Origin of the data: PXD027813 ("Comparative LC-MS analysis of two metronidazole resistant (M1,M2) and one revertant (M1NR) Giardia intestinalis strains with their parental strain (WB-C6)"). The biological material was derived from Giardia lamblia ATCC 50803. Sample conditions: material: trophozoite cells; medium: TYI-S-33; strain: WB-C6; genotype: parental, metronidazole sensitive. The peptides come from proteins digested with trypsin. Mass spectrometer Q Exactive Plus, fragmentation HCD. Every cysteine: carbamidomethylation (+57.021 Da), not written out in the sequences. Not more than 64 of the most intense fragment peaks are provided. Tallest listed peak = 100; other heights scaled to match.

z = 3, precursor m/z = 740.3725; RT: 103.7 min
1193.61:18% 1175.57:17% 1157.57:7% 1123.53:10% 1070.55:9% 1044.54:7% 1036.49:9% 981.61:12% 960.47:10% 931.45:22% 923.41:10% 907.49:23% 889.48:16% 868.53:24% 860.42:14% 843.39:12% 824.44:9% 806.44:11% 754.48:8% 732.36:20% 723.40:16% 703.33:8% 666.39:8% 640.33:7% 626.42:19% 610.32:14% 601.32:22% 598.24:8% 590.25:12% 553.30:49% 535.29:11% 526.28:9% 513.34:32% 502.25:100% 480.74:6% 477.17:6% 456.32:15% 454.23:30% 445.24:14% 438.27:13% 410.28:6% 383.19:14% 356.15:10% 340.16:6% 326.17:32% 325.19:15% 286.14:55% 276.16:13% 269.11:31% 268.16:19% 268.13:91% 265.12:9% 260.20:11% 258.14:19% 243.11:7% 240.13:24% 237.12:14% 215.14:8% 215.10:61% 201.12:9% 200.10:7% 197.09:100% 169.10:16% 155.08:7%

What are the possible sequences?
- ITDEMITGVSGALAQMVPEEK, probability 0.99

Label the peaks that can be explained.
b2 at 215.14, y2-18 at 258.14, y2 at 276.16, internal VPE at 326.17, internal PEE at 356.15, internal TDEM at 477.17, y4 at 502.25, b5 at 590.25, y5 at 601.32, b6 at 703.33, y6 at 732.36, b8-18 at 843.39, y7 at 860.42, y8 at 931.45, b9 at 960.47, y9 at 1044.54, b12 at 1175.57

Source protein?
Malate dehydrogenase (GL50803_0014285, A8BE38, Giardia intestinalis), residues 479 to 499.